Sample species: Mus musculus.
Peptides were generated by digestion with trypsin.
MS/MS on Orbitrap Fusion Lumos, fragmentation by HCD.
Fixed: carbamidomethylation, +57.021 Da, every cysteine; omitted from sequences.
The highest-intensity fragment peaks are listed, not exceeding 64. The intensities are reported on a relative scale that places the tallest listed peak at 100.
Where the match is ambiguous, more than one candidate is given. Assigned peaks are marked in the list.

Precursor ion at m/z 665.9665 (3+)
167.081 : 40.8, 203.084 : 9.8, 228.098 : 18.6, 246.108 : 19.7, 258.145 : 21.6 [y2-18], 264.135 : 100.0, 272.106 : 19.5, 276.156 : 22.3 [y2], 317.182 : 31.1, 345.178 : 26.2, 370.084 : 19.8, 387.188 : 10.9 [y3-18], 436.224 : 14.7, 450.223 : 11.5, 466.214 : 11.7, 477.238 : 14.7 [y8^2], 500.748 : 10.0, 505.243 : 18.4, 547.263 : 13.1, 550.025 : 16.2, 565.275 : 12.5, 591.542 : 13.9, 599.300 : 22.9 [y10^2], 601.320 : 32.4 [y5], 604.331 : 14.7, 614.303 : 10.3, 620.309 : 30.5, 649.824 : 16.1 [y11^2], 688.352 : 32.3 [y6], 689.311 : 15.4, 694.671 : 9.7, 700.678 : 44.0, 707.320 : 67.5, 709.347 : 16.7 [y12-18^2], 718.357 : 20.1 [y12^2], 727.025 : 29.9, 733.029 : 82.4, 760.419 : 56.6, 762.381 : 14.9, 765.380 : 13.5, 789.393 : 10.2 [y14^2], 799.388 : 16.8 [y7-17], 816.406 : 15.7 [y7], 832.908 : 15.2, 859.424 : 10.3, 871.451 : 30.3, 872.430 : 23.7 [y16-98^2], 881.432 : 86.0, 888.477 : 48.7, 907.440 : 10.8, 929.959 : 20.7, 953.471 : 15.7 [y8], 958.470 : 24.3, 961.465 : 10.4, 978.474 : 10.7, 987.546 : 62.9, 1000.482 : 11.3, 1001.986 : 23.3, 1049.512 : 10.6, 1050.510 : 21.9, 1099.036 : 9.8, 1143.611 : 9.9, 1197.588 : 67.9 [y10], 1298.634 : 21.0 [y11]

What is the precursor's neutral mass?
Computed: 1994.878 Da. Method: (m/z − 1.00728) × 3.

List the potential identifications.
GPPS(ph)AAHTPFHQSPVEEK
Match confidence: 90%

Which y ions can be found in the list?
y2, y5, y6, y7, y8, y10, y11, y12 and y14.